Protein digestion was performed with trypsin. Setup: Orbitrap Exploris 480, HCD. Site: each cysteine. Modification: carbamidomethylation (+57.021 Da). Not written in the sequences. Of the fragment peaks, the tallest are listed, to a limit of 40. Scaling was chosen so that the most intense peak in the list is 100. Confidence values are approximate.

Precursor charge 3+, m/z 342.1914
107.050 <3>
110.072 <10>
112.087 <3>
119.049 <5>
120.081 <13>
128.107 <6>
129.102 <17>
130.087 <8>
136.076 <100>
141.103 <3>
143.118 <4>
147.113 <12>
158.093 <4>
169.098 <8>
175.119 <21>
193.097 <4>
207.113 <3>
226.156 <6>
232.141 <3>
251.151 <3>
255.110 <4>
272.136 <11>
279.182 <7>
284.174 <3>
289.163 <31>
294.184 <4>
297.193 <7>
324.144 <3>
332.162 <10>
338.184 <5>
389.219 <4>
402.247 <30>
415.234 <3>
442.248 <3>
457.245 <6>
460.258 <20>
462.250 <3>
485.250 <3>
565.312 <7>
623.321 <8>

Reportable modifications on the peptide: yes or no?
Modifications to report: none.

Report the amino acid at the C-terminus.
Arginine [R].

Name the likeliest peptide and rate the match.
#1 KPAYYLNR 99%

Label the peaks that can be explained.
mz,ion
112.09,immonium R-NH3
136.08,immonium Y
141.10,internal-PA-CO
158.09,y1-NH3
169.10,internal-PA
175.12,y1
226.16,b2
272.14,y2-NH3
279.18,b3-H2O
289.16,y2
297.19,b3
332.16,internal-PAY
402.25,y3
442.25,b4-H2O
460.26,b4
565.31,y4
623.32,b5

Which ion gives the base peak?
m/z 136.076 = immonium Y; the immonium ion of tyrosine.

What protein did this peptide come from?
Cadherin domain-containing protein (A0A8R2R963), residues 725 to 732 (other genes whose proteins hold it: 1).

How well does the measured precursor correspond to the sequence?
Calculated m/z: 342.1907; error: +2.1 ppm.

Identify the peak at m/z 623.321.
m/z: 623.321 | Ion: b5 | Description: the first 5 residues (KPAYY), charge 1+